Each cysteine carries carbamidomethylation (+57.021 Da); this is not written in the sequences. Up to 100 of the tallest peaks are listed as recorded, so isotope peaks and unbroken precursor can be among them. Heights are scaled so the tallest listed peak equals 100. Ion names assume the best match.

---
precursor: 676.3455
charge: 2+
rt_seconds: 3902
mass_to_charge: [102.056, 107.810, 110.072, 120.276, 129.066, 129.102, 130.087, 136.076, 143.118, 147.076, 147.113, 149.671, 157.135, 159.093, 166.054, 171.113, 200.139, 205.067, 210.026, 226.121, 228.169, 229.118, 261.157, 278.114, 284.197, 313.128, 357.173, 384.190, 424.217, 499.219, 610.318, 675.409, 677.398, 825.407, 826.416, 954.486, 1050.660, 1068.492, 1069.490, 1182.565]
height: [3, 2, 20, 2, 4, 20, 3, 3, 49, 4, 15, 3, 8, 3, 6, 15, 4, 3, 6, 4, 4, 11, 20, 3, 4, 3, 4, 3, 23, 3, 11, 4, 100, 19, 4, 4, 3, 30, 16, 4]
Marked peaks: a2+ = 143.118, y9+ = 1068.492, y3+ = 424.217, y1-H2O+ = 129.102, y2+ = 261.157, y7+ = 825.407, y9+ M+1 = 1069.490, b2+ = 171.113, y1+ = 147.113, y5+ = 610.318, int ID = 229.118, y7+ M+1 = 826.416, b3+ = 284.197, int IDQ = 357.173, imm. Y = 136.076, int YN = 278.114, y1-NH3+ = 130.087
Peptide candidates:
1) GIIDQSQSVYNK, probability 99%
Mods: none; Elemental formula: C58H94N16O21; Bond coverage: 7 of 11; Measured neutral mass: 1350.676 Da; Cleavage: one end was not made by the enzyme

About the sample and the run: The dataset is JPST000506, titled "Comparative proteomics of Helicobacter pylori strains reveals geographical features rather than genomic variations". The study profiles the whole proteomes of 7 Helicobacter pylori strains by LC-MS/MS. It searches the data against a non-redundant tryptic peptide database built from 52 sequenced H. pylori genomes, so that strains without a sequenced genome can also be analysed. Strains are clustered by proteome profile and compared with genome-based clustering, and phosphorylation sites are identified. Sample details: organism: Helicobacter pylori. For digestion, trypsin was used.